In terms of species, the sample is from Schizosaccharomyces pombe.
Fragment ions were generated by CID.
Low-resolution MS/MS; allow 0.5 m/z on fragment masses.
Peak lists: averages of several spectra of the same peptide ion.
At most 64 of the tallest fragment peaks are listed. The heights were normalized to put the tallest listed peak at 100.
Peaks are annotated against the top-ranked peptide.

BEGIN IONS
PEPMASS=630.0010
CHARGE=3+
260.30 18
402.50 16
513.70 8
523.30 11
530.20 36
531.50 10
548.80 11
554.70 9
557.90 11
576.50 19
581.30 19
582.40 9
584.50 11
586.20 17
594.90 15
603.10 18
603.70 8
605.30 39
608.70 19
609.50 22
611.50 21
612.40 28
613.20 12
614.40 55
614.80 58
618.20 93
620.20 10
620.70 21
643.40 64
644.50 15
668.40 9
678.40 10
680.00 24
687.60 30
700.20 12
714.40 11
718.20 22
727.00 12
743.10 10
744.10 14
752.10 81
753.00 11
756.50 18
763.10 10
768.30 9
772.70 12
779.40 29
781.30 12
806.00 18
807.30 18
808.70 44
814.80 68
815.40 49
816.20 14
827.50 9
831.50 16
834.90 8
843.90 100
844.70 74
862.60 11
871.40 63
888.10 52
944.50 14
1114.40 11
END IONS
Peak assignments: 260.30 [y2], 523.30 [b9^2+], 530.20 [y5], 554.70 [y10^2+], 557.90 [b10-18^2+], 614.40 [b11-18^2+], 643.40 [y6], 644.50 [y6 isotope], 668.40 [b6], 680.00 [b12^2+], 744.10 [b13^2+], 756.50 [y7], 779.40 [b14^2+], 781.30 [b7], 806.00 [b15-18^2+], 814.80 [b15^2+], 862.60 [b16-18^2+], 871.40 [b16^2+], 944.50 [y9 or b8]
Possible peptides:
1. GSIC[Carbamidomethyl]SYIYTSLLQAAIK (0.99)
Cleavages seen: 10 of 16
Species: Schizosaccharomyces pombe
Stretches of unproven order: G1-Y6, Y8-T9